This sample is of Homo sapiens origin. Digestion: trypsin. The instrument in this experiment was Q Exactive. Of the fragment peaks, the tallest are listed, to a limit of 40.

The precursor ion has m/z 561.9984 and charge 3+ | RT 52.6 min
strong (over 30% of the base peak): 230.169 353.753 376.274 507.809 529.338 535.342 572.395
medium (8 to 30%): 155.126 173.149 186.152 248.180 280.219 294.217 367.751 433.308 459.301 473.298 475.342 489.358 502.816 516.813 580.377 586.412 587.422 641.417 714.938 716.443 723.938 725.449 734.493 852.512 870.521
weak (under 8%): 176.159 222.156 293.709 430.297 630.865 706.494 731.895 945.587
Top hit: [+229.1629]-K[+229.1629]FPNS[+79.9663]PVK[+229.1629] (99%)
Formula: C67[13C]12H130N14[15N]3O20P | Theoretical neutral mass: 1682.9729 Da | Protein: Terminal uridylyltransferase 4 (TUT4, Q5TAX3) | Location: 100-107 | Organism: Homo sapiens
What each peak is: 230.169 [whole tag] | 294.217 [b1++] | 367.751 [b2++] | 376.274 [y1] | 473.298 [b4++] | 475.342 [y2] | 507.809 [b5-H3PO4++] | 529.338 [parent-H3PO4+++] | 572.395 [y3] | 587.422 [b1] | 641.417 [y4-H3PO4] | 706.494 [a2] | 734.493 [b2] | 852.512 [y6-H3PO4] | 945.587 [b4]